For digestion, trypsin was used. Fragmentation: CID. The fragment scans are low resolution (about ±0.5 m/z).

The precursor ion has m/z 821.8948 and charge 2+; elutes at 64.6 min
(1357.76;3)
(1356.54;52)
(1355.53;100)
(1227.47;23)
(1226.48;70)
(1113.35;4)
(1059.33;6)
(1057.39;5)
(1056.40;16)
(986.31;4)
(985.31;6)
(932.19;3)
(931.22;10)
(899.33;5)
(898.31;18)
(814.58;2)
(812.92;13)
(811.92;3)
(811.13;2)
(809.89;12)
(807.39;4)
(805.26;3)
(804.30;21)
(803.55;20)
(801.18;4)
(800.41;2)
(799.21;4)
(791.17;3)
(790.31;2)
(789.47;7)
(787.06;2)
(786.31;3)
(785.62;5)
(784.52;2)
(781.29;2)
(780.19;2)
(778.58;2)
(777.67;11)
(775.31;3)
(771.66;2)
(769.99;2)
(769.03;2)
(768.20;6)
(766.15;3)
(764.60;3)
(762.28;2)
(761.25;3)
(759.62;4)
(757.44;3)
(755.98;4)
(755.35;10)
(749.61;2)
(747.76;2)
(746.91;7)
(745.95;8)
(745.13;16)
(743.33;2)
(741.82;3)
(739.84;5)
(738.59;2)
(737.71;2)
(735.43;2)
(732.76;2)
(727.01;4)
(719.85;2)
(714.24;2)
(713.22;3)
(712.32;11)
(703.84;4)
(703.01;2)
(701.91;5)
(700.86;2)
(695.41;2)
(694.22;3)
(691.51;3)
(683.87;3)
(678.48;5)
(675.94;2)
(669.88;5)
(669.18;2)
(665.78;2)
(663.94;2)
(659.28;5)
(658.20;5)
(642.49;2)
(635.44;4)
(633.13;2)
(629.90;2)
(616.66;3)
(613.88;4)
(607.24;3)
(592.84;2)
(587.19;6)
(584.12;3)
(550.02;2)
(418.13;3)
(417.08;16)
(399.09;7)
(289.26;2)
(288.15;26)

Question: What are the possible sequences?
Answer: RADQIQWSAGIEPGD 99%

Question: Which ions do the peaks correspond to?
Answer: 1355.53 = b12, 1226.48 = b11, 1356.54 = b12 isotope, 288.15 = y3, 1227.47 = b11 isotope, 898.31 = b7, 745.13 = y8, 417.08 = y4, 1056.40 = b9, 812.92 = p-H2O++, 712.32 = b6, 755.35 = b14++, 931.22 = y9, 745.95 = y8 isotope, 399.09 = y4-H2O, 985.31 = b8, 1059.33 = y10, 587.19 = y6, 658.20 = y7, 1057.39 = b9 isotope, 899.33 = b7 isotope, 1113.35 = b10, 986.31 = b8 isotope, 584.12 = b5, 932.19 = y9 isotope, 418.13 = y4 isotope, 713.22 = b6 isotope, 694.22 = b6-H2O

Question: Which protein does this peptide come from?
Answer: Isocitrate lyase (aceA, P0A9G6), residues 130 to 144.